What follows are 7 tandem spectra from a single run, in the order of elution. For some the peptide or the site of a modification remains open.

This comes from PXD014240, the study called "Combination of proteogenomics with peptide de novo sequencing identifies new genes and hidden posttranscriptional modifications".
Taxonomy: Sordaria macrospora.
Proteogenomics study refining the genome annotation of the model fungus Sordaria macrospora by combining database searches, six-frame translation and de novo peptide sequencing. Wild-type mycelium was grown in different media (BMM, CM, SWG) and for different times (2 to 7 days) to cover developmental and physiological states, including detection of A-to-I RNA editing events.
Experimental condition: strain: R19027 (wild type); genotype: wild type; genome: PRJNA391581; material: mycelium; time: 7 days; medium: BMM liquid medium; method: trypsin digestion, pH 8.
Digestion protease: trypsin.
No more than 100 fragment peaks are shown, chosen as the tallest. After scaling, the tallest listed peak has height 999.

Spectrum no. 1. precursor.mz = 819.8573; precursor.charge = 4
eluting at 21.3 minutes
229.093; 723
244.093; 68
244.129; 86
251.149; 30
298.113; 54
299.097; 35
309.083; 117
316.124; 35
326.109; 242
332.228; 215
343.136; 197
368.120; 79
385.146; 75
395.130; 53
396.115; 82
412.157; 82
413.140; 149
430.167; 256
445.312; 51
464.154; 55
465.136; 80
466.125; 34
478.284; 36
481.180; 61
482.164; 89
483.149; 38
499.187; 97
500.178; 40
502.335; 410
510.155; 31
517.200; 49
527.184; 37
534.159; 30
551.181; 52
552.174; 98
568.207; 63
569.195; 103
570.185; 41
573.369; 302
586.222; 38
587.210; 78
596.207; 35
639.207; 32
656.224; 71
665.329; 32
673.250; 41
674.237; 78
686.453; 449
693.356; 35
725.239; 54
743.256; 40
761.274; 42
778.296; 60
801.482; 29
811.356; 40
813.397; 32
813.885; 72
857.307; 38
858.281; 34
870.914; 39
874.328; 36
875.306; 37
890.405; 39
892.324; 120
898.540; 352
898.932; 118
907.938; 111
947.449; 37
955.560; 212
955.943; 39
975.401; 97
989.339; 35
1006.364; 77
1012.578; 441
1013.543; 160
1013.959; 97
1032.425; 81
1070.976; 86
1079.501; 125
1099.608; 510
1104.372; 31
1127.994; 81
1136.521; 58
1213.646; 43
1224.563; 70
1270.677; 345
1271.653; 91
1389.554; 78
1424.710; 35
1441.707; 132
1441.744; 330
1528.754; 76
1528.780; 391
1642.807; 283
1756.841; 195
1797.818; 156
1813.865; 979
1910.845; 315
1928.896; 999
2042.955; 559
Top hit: NNNSSSSSNNNNNNGN[Deamidated]NSGNGNSGGPDLAGLGKK (very low, 25%); NNNSSSSSNNNNNN[Deamidated]GNNSGNGNSGGPDLAGLGKK (very low, 20%); NNNSSSSSNNNNNNGNN[Deamidated]SGNGNSGGPDLAGLGKK (very low, 15%); NNNSSSSSNNN[Deamidated]NNNGNNSGNGNSGGPDLAGLGKK (very low, 10%); something else (very low, 30%)
Measured neutral mass: 3275.400 Da
Peak labels under the best match: 229.09 -> b2; 298.11 -> internal NNS-H2O; 316.12 -> internal NNS; 326.11 -> b3-NH3; 332.23 -> y3; 343.14 -> b3; 412.16 -> b4-H2O; 413.14 -> b4-NH3; 430.17 -> b4; 445.31 -> y4; 478.28 -> y10^2+; 499.19 -> b5-H2O; 500.18 -> b5-NH3; 502.34 -> y5; 517.20 -> b5; 573.37 -> y6; 586.22 -> b6-H2O; 587.21 -> b6-NH3; 673.25 -> b7-H2O; 674.24 -> b7-NH3; 686.45 -> y7; 761.27 -> b8-NH3; 778.30 -> b8; 801.48 -> y8; 813.40 -> y18-NH3^2+; 870.91 -> y19-NH3^2+; 874.33 -> b9-H2O; 875.31 -> b9-NH3; 892.32 -> b9; 898.54 -> y9; 898.93 -> y20-H2O^2+; 907.94 -> y20^2+; 955.56 -> y10; 955.94 -> y21-H2O^2+; 989.34 -> b10-NH3; 1006.36 -> b10; 1012.58 -> y11; 1099.61 -> y12; 1213.65 -> y13; 1270.68 -> y14; 1424.71 -> y16-NH3; 1441.74 -> y16; 1528.78 -> y17; 1642.81 -> y18; 1797.82 -> y20-NH3; 1928.90 -> y21; 2042.96 -> y22

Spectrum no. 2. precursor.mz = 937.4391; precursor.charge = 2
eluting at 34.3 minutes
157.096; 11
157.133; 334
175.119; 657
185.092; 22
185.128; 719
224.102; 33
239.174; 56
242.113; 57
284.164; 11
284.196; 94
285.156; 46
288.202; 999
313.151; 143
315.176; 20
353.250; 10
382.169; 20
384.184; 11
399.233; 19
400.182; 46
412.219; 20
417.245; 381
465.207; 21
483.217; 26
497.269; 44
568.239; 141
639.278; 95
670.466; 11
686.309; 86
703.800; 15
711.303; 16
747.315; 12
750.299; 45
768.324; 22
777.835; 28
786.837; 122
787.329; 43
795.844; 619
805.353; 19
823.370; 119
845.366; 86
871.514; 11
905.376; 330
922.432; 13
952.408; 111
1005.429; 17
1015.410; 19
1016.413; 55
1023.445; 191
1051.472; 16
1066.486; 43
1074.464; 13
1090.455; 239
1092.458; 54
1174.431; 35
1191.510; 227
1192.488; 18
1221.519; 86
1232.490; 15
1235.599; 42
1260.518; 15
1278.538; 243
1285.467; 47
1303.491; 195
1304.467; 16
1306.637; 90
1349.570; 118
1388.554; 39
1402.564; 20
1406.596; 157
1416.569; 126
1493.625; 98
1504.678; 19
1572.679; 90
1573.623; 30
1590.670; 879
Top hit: AIVPSGASTGQHEAC[Trioxidation]ELR (fairly high, 90%)
Elemental formula: C75H124N24O30S
Monoisotopic mass: 1872.8636 Da
Backbone bonds with an ion: 15 of 17
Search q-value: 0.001
Protein's organism: Sordaria macrospora
Measured neutral mass: 1872.864 Da
Peak labels: 157.10 -> internal PS-CO; 157.13 -> a2; 175.12 -> y1; 185.09 -> internal PS; 185.13 -> b2; 224.10 -> internal PSG-H2O; 242.11 -> internal PSG; 284.20 -> b3; 288.20 -> y2; 313.15 -> internal PSGA; 399.23 -> y3-H2O; 400.18 -> internal PSGAS; 417.25 -> y3; 568.24 -> y4; 639.28 -> y5; 703.80 -> y13^2+; 747.32 -> y14^2+; 768.32 -> y6; 786.84 -> y15-H2O^2+; 787.33 -> y15-NH3^2+; 795.84 -> y15^2+; 905.38 -> y7; 1016.41 -> y8-NH3; 1090.46 -> y9; 1191.51 -> y10; 1235.60 -> b13; 1260.52 -> y11-H2O; 1278.54 -> y11; 1306.64 -> b14; 1349.57 -> y12; 1406.60 -> y13; 1493.63 -> y14; 1572.68 -> y15-H2O; 1590.67 -> y15

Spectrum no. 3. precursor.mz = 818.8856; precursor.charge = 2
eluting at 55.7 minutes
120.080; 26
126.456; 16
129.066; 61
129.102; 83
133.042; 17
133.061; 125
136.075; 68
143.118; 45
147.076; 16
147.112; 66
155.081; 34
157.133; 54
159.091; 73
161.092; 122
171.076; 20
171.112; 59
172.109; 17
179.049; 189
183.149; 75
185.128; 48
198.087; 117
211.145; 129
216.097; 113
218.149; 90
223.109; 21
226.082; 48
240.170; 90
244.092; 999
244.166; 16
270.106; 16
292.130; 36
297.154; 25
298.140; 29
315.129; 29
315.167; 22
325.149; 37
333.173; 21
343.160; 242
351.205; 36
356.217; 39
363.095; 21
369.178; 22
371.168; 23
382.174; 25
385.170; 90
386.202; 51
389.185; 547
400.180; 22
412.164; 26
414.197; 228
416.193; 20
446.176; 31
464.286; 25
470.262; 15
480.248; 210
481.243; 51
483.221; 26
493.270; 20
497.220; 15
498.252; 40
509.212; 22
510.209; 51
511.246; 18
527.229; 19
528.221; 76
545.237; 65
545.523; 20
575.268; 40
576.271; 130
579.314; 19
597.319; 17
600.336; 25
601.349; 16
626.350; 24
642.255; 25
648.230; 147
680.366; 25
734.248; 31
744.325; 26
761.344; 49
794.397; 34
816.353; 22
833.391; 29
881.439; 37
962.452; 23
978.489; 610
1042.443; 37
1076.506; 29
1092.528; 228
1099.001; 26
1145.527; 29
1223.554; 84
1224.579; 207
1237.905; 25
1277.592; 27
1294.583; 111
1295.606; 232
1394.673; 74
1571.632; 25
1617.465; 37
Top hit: N[Deamidated]QVAMNPSNTVFDAK (medium, 80%); NQ[Deamidated]VAMNPSNTVFDAK (very low, 15%)
Protein's organism: Sordaria macrospora
Measured neutral mass: 1635.757 Da
Peak labels under the best match: 120.08 -> imm(F); 129.10 -> y1-H2O; 143.12 -> internal VA-CO; 147.11 -> y1; 171.11 -> internal VA; 216.10 -> a2; 218.15 -> y2; 226.08 -> b2-H2O; 244.09 -> b2; 315.17 -> a3; 325.15 -> b3-H2O; 333.17 -> y3; 343.16 -> b3; 386.20 -> a4; 389.19 -> y7-NH3^2+; 400.18 -> internal PSNT; 414.20 -> b4; 416.19 -> internal VAMN; 480.25 -> y4; 527.23 -> b5-H2O; 545.24 -> b5; 579.31 -> y5; 642.26 -> b6-NH3; 680.37 -> y6; 794.40 -> y7; 881.44 -> y8; 978.49 -> y9; 1092.53 -> y10; 1223.55 -> y11; 1277.59 -> y12-NH3

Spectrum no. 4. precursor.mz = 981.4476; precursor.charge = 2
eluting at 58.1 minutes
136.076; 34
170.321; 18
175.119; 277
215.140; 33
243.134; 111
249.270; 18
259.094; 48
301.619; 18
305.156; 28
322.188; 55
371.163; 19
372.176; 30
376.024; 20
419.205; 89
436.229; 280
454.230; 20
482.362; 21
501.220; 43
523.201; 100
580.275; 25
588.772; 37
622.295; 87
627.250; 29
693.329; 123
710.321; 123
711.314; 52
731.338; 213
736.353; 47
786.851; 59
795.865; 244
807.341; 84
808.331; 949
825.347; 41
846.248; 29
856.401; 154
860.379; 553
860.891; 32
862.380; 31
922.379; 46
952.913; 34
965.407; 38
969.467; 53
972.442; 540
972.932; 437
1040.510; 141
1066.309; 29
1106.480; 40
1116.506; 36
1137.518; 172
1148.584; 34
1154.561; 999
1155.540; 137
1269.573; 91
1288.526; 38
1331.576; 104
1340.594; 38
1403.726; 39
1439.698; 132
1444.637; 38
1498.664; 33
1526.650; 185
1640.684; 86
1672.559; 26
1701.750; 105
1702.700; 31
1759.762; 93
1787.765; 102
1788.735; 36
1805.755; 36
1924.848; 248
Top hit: IEEELGDNAIYAGENFR with a sodium ion in place of a proton (+21.982 Da) (unlocalised) (fairly high, 90%)
Protein's organism: Sordaria macrospora
Measured neutral mass: 1960.881 Da
Peak labels: 136.08 -> imm(Y); 175.12 -> y1; 215.14 -> a2; 243.13 -> b2; 259.09 -> internal EE; 305.16 -> y2-NH3; 322.19 -> y2; 372.18 -> b3; 419.21 -> y3-NH3; 436.23 -> y3; 523.20 -> b4; 622.30 -> y5; 693.33 -> y6; 786.85 -> y14-H2O^2+; 795.87 -> y14^2+; 808.33 -> b7; 856.40 -> y7; 860.38 -> y15^2+; 922.38 -> b8; 969.47 -> y8; 972.44 -> parent-H2O^2+; 972.93 -> parent-NH3^2+; 1040.51 -> y9; 1106.48 -> b10; 1137.52 -> y10-NH3; 1154.56 -> y10; 1269.57 -> b11; 1340.59 -> b12; 1439.70 -> y13; 1498.66 -> a14; 1526.65 -> b14; 1640.68 -> b15; 1701.75 -> y15-H2O; 1702.70 -> y15-NH3; 1787.77 -> b16

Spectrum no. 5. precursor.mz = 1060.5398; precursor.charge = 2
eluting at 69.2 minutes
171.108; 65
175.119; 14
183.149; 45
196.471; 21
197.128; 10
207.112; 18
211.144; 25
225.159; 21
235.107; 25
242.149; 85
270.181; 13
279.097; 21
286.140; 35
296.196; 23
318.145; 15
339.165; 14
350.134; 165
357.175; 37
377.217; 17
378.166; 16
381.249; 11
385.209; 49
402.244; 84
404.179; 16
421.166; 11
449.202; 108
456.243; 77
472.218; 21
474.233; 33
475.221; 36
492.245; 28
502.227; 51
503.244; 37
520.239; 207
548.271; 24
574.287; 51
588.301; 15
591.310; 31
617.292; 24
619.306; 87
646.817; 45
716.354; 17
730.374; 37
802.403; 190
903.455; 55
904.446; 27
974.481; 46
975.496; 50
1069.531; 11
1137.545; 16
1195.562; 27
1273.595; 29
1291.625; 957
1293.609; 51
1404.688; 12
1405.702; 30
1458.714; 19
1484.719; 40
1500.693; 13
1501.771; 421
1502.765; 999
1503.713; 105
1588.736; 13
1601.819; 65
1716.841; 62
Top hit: AVAYDVPIPGYATPSTN[Deamidated]NLR (fairly high, 85%); something else (very low, 15%)
Elemental formula: C95H146N24O31
Monoisotopic mass: 2119.0586 Da
Backbone bonds with an ion: 13 of 19
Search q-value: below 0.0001
Protein's organism: Sordaria macrospora
Measured neutral mass: 2119.065 Da
Peak labels: 175.12 -> y1; 183.15 -> internal PI-CO; 197.13 -> internal VP; 207.11 -> internal AY-CO; 211.14 -> internal PI; 235.11 -> internal AY; 242.15 -> b3; 279.10 -> internal YD; 286.14 -> internal TPS; 318.15 -> internal PGY; 350.13 -> internal AYD; 357.18 -> internal ATPS; 378.17 -> internal YDV; 402.24 -> y3; 449.20 -> internal VAYD; 492.25 -> a5; 502.23 -> b5-H2O; 520.24 -> b5; 591.31 -> a6; 619.31 -> b6; 716.35 -> b7; 802.40 -> y7; 903.46 -> y8; 974.48 -> y9; 975.50 -> y18^2+; 1137.55 -> y10; 1273.60 -> y12-H2O; 1291.63 -> y12; 1404.69 -> y13; 1484.72 -> b15-H2O; 1501.77 -> y14; 1502.77 -> b15

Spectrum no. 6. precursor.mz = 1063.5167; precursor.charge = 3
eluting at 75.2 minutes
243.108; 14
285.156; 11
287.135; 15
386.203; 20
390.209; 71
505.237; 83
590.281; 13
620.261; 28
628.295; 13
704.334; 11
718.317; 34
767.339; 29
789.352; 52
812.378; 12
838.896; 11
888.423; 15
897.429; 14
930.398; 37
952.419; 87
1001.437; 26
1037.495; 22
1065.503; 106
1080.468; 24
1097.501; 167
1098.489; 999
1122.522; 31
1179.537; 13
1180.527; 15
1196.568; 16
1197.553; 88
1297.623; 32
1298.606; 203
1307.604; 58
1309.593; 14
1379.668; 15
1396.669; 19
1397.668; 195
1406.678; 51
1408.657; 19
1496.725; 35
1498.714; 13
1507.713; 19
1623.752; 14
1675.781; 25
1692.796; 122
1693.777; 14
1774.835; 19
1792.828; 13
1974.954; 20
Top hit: MRETAEAYLGGQVTNAVVTVPAYFN[Deamidated]DSQR (high, 99%)
Elemental formula: C138H214N38O47S
Monoisotopic mass: 3187.5244 Da
Backbone bonds with an ion: 20 of 28
Protein's organism: Sordaria macrospora
Measured neutral mass: 3187.528 Da
Peak labels: 243.11 -> internal GGQ; 285.16 -> internal GQV; 287.14 -> internal TNA; 386.20 -> internal GQVT; 390.21 -> y3; 505.24 -> y4; 590.28 -> b11^2+; 620.26 -> y5; 718.32 -> b6; 767.34 -> y6; 789.35 -> b7; 930.40 -> y7; 952.42 -> b8; 1001.44 -> y8; 1065.50 -> b9; 1080.47 -> y9-H2O; 1098.49 -> y9; 1122.52 -> b10; 1179.54 -> b11; 1180.53 -> y10-NH3; 1197.55 -> y10; 1298.61 -> y11; 1307.60 -> b12; 1379.67 -> y12-H2O; 1397.67 -> y12; 1406.68 -> b13; 1496.73 -> y13; 1498.71 -> b28-H2O^2+; 1507.71 -> b14; 1675.78 -> b16-NH3; 1692.80 -> b16; 1774.84 -> b17-NH3; 1974.95 -> b19-NH3

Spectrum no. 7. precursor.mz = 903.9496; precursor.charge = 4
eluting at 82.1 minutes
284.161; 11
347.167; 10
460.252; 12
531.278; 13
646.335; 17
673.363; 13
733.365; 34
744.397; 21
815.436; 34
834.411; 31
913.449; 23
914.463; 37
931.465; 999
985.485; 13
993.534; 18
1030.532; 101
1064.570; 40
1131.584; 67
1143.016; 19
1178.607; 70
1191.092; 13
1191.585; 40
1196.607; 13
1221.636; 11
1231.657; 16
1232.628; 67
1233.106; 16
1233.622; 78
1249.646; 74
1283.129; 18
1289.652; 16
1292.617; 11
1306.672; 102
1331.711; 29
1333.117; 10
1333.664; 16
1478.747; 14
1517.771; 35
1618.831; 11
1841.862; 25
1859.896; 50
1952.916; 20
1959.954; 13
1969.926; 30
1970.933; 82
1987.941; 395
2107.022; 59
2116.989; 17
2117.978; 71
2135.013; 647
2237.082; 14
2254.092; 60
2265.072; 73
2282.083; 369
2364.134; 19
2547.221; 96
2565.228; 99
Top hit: HTRPGLLSMANAGPNTN[Ammonia-loss]GSQFFVTTVPTSWLDGR (medium, 65%); something else (very low, 35%)
Measured neutral mass: 3611.769 Da
Peak labels: 347.17 -> y3; 460.25 -> y4; 531.28 -> b5-H2O; 646.34 -> y5; 733.37 -> y6; 834.41 -> y7; 913.45 -> y8-H2O; 931.47 -> y8; 993.53 -> b9; 1030.53 -> y9; 1064.57 -> b10; 1131.58 -> y10; 1178.61 -> b11; 1191.09 -> b23^2+; 1232.63 -> y11; 1233.62 -> y11 isotope; 1249.65 -> b12; 1283.13 -> b25-H2O^2+; 1289.65 -> b13-NH3; 1306.67 -> b13; 1331.71 -> y12; 1517.77 -> b15; 1618.83 -> b16; 1841.86 -> b19-H2O; 1859.90 -> b19; 1959.95 -> a20; 1969.93 -> b20-H2O; 1970.93 -> b20-NH3; 1987.94 -> b20; 2107.02 -> a21; 2116.99 -> b21-H2O; 2117.98 -> b21-NH3; 2135.01 -> b21; 2254.09 -> a22; 2265.07 -> b22-NH3; 2282.08 -> b22; 2364.13 -> y22; 2565.23 -> b25-H2O